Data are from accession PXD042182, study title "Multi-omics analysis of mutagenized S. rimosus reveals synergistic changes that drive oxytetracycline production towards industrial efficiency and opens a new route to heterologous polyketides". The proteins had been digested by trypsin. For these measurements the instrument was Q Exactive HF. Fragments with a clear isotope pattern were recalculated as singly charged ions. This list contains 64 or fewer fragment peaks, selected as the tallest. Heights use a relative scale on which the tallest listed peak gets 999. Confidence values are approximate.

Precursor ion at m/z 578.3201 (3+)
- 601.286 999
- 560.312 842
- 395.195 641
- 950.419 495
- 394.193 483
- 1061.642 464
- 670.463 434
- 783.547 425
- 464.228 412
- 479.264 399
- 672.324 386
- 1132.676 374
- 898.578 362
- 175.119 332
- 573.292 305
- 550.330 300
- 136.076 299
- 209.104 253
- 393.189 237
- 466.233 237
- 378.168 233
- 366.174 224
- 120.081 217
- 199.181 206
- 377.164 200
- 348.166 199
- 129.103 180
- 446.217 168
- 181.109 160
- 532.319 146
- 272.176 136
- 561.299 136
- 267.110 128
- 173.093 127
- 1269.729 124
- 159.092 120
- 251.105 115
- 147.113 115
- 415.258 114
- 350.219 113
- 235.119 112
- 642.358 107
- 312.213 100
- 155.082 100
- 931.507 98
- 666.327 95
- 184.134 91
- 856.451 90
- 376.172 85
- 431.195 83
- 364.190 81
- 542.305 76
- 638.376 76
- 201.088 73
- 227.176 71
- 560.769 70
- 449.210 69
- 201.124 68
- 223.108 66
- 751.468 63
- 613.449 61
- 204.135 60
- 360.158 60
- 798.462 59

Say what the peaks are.
175.119 = y1+ +R | 613.449 = y5+ | 670.463 = y6+ +G | 783.547 = y7+ +I | 898.578 = y8+ +D | 1061.642 = y9+ +Y | 1132.676 = y10+ +A | 1269.729 = y11+ +H | 798.462 = y15++ | 209.104 = b2+ +HA | 464.228 = b5+ +ASP | 601.286 = b6+ +H | 672.324 = b7+ +A | 950.419 = b9+ +YD | 560.769 = b11++ +IG | 446.217 = b5-H2O+ | 181.109 = a2+ | 573.292 = a6+ | 199.181 = int LL-CO | 227.176 = int LL | 235.119 = int PH | 393.189 = int ASPH | 136.076 = immonium Y

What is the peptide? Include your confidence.
HAASPHAYDIGLLVLR, probability 99%

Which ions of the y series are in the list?
y1, y5, y6, y7, y8, y9, y10, y11 and y15.

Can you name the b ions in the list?
b2, b5, b6, b7, b9 and b11.

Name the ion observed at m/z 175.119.
mz=175.119; ion=y1+; description=the last residue (R), charge 1+